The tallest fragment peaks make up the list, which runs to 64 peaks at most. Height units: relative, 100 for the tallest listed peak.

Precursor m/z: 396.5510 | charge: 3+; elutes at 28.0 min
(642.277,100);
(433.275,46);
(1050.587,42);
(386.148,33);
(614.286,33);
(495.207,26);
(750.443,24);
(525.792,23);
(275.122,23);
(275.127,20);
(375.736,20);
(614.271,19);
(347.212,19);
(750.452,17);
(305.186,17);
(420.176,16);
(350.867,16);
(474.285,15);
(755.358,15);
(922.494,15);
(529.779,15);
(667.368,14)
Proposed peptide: HHYGFIKGTK
Probability correct: 0.99
Modifications: none; Formula: C56H82N16O13; Mass error: +5.4 ppm; Cleavages seen: 7 of 9; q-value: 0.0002; Protein match: Uncharacterized protein (A0A6M4B9T0); Position in protein: 667-676; Stretches of unproven order: G8-K10
Fragment assignments: 275.127: b2+; 305.186: y3+; 347.212: y6++; 375.736: y7++; 420.176: b3-H2O+; 433.275: y4+; 495.207: b4+; 525.792: y9++; 614.286: a5+; 642.277: b5+; 750.452: y7+; 755.358: b6+; 1050.587: y9+

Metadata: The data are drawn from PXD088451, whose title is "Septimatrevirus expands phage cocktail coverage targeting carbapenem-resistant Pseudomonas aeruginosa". Peptides were generated by digestion with trypsin. Measured on timsTOF HT.